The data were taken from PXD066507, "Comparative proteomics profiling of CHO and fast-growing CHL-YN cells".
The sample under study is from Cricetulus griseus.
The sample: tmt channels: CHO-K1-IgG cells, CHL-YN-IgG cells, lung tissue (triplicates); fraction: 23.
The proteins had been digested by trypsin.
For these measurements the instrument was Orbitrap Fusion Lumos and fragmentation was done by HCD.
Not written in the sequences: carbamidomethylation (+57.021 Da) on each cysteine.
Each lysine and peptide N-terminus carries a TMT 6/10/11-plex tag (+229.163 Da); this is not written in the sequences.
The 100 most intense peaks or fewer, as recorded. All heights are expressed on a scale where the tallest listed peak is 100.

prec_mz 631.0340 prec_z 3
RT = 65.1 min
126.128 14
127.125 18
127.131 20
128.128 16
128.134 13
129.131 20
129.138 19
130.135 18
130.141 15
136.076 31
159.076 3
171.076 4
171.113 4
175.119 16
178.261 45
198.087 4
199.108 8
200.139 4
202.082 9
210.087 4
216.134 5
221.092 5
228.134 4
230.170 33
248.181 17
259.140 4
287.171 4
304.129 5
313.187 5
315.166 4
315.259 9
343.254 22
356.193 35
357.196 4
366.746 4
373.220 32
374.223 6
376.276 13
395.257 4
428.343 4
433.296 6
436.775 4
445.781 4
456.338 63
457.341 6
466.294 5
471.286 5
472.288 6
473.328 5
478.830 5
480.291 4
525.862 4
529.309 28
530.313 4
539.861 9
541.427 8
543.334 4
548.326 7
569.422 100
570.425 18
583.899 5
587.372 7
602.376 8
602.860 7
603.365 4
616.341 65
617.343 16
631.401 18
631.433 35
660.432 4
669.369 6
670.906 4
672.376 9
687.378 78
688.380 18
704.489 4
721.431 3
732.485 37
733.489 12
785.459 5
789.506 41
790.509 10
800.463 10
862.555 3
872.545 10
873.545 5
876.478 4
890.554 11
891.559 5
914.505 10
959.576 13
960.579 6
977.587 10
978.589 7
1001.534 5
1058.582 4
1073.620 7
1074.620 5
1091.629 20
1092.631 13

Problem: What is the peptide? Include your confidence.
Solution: LLIYGTSNLASGVPTR (very high, 99%)

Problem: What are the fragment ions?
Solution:
126.128,tag reporter
127.125,tag reporter
127.131,tag reporter
128.128,tag reporter
128.134,tag reporter
129.131,tag reporter
129.138,tag reporter
130.135,tag reporter
130.141,tag reporter
136.076,Imm-Y
159.076,GT internal
171.113,PT-CO internal
175.119,y1
199.108,PT internal
202.082,SN internal
221.092,YG internal
228.134,y4-NH3 2+
230.170,whole tag
259.140,y2-NH3
315.166,SNL internal
315.259,a1
343.254,b1
356.193,y3-NH3
357.196,y3-NH3 iso1
373.220,y3
374.223,y3 iso1
428.343,a2
456.338,b2
457.341,b2 iso1
472.288,y4
529.309,y5
530.313,y5 iso1
541.427,a3
569.422,b3
570.425,b3 iso1
616.341,y6
617.343,y6 iso1
669.369,y7-H2O
687.378,y7
688.380,y7 iso1
704.489,a4
732.485,b4
733.489,b4 iso1
789.506,b5
790.509,b5 iso1
800.463,y8
862.555,a6
872.545,b6-H2O
873.545,b6-H2O iso1
890.554,b6
891.559,b6 iso1
914.505,y9
959.576,b7-H2O
960.579,b7-H2O iso1
977.587,b7
978.589,b7 iso1
1001.534,y10
1073.620,b8-H2O
1074.620,b8-H2O iso1
1091.629,b8
1092.631,b8 iso1

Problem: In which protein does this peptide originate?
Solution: Ig-like domain-containing protein (A0A8C2M540), residues 47 to 62.

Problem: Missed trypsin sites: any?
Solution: It has none.